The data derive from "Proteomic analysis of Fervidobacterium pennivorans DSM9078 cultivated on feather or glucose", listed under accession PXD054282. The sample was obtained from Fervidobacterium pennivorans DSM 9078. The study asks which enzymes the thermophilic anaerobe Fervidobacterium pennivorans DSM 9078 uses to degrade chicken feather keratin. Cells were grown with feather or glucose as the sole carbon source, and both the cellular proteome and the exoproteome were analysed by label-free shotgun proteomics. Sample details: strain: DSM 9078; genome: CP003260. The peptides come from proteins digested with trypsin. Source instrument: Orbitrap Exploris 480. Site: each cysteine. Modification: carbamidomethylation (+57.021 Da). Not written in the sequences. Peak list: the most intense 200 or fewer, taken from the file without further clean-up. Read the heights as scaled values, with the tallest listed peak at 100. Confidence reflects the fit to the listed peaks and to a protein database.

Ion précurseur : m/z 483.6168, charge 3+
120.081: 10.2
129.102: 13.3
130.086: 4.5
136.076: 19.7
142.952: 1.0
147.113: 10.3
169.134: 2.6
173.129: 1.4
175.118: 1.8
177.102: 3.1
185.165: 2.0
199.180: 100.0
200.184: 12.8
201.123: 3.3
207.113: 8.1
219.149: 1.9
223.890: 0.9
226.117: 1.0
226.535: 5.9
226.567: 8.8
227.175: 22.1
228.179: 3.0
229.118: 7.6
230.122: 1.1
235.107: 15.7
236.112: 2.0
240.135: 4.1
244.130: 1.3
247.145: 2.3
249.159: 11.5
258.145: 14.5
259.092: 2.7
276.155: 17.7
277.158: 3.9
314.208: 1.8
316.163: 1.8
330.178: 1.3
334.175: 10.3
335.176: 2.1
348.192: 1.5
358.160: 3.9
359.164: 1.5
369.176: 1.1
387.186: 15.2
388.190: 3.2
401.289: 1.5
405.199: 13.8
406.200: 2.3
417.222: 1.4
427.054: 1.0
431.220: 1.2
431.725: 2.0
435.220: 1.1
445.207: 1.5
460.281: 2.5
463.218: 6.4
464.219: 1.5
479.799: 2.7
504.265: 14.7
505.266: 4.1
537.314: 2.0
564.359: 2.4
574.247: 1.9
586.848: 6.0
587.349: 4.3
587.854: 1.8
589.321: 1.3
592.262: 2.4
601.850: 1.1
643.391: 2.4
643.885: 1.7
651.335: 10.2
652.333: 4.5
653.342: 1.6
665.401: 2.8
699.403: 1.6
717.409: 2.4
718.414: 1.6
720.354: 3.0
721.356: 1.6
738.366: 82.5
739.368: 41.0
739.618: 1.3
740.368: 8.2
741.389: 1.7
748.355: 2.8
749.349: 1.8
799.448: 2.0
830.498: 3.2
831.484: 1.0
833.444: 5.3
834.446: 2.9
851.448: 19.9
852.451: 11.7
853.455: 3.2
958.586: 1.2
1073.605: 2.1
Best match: YIVDKLKELAEK
How sure: secure, 99%
Mods: none
Formula: C67H113N15O20
Monoisotopic mass: 1447.8286 Da
Explained intensity: 19%
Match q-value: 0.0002
Source protein: Peptidase family protein (Ferpe_1936, H9UEP2)
Species: Fervidobacterium pennivorans
Observed mass: 1447.829 Da
Residues the ladder does not order: L9-A10
Explained peaks: 147.11 -> y1, 276.16 -> y2, 460.28 -> y4, 589.32 -> y5, 717.41 -> y6, 830.50 -> y7, 958.59 -> y8, 479.80 -> y8 2+, 537.31 -> y9 2+, 586.85 -> y10 2+, 643.39 -> y11 2+, 129.10 -> y1-H2O, 130.09 -> y1-NH3, 258.15 -> y2-H2O, 699.40 -> y6-H2O, 249.16 -> a2, 136.08 -> immonium Y, 277.16 -> y2 isotope, 587.35 -> y10 2+ isotope, 587.85 -> y10 2+ 2nd isotope, 718.41 -> y6 isotope
Another precursor seems to contribute: LLSFVEEK, 2+, precursor 482.77. Ions: 227.18 -> b2, 314.21 -> b3, 405.20 -> y3, 504.27 -> y4, 651.34 -> y5, 738.37 -> y6, 851.45 -> y7